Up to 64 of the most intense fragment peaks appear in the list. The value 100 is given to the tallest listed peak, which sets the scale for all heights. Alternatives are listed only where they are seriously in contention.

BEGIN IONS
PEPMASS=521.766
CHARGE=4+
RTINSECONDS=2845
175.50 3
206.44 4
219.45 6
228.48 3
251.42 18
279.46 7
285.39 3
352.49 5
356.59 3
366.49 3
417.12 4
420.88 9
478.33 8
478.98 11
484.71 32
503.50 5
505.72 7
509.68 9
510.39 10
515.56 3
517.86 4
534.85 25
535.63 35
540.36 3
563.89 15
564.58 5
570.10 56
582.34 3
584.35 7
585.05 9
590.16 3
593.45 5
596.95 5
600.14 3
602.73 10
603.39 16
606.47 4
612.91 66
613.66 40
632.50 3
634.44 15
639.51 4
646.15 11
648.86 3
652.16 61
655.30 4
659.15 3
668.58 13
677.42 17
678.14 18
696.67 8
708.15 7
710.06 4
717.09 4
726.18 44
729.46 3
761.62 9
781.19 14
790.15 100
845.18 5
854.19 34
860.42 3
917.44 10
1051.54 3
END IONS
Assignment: MFVKGAPEGVIDRC(cam)SYVR 99%
Molecular formula: C91H146N26O26S2
Calculated mass: 2083.0343 Da
Bond coverage: 11 of 17
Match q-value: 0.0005
Neutral mass: 2083.035 Da
Order taken from the database: I11-D12, R13-R18
Peak assignments: 420.88 (y6++), 478.33 (y7++ or a4), 484.71 (y12+++), 534.85 (y8++), 570.10 (y15+++), 584.35 (y9++), 602.73 (y16+++), 612.91 (y10++), 634.44 (b6), 652.16 (y17+++), 668.58 (y11-H2O++), 677.42 (y11++), 726.18 (y12++), 761.62 (y13++), 790.15 (y14++), 854.19 (y15++), 860.42 (b8), 917.44 (b9), 1051.54 (y8-NH3)

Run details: The sample originates from Pogona vitticeps. The proteins had been digested by trypsin. Instrument: Orbitrap Fusion Lumos. Fragment masses are of low resolution, good to about 0.5 m/z.